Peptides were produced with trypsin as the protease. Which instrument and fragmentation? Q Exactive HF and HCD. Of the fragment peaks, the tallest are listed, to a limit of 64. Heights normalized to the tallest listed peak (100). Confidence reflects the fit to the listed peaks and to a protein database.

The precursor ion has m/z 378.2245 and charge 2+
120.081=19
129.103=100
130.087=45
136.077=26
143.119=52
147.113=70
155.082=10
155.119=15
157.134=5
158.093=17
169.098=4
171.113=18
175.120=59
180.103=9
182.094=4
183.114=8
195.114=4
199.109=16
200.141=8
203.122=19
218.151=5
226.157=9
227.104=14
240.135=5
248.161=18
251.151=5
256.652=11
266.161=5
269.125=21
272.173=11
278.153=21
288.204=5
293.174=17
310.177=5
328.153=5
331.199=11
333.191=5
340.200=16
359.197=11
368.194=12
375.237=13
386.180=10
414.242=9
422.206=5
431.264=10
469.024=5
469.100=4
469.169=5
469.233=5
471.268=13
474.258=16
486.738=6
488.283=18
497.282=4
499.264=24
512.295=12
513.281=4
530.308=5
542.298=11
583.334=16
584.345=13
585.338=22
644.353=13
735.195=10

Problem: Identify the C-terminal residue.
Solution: Lysine, written K.

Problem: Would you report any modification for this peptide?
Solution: No.

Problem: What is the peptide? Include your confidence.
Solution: AVPGNVAK
Reliability: 0.99

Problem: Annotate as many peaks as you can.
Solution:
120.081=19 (n/a)
129.103=100 (y(1)-H2O)
130.087=45 (y(1)-NH3)
136.077=26 (n/a)
143.119=52 (a(2))
147.113=70 (y(1))
155.082=10 (n/a)
155.119=15 (n/a)
157.134=5 (n/a)
158.093=17 (n/a)
169.098=4 (n/a)
171.113=18 (b(2))
175.120=59 (n/a)
180.103=9 (n/a)
182.094=4 (n/a)
183.114=8 (n/a)
195.114=4 (n/a)
199.109=16 (n/a)
200.141=8 (y(2)-H2O)
203.122=19 (n/a)
218.151=5 (y(2))
226.157=9 (n/a)
227.104=14 (n/a)
240.135=5 (n/a)
248.161=18 (n/a)
251.151=5 (n/a)
256.652=11 (n/a)
266.161=5 (n/a)
269.125=21 (internal-PGN)
272.173=11 (n/a)
278.153=21 (n/a)
288.204=5 (n/a)
293.174=17 (y(6)^2+)
310.177=5 (n/a)
328.153=5 (n/a)
331.199=11 (n/a)
333.191=5 (n/a)
340.200=16 (n/a)
359.197=11 (n/a)
368.194=12 (internal-VPGN)
375.237=13 (n/a)
386.180=10 (n/a)
414.242=9 (n/a)
422.206=5 (b(5)-NH3)
431.264=10 (y(4))
469.024=5 (n/a)
469.100=4 (n/a)
469.169=5 (n/a)
469.233=5 (n/a)
471.268=13 (n/a)
474.258=16 (n/a)
486.738=6 (n/a)
488.283=18 (y(5))
497.282=4 (n/a)
499.264=24 (n/a)
512.295=12 (n/a)
513.281=4 (n/a)
530.308=5 (n/a)
542.298=11 (n/a)
583.334=16 (n/a)
584.345=13 (n/a)
585.338=22 (y(6))
644.353=13 (n/a)
735.195=10 (n/a)

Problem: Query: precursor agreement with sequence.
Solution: The theoretical value, m/z 378.2241, yields a relative error of +0.9 ppm.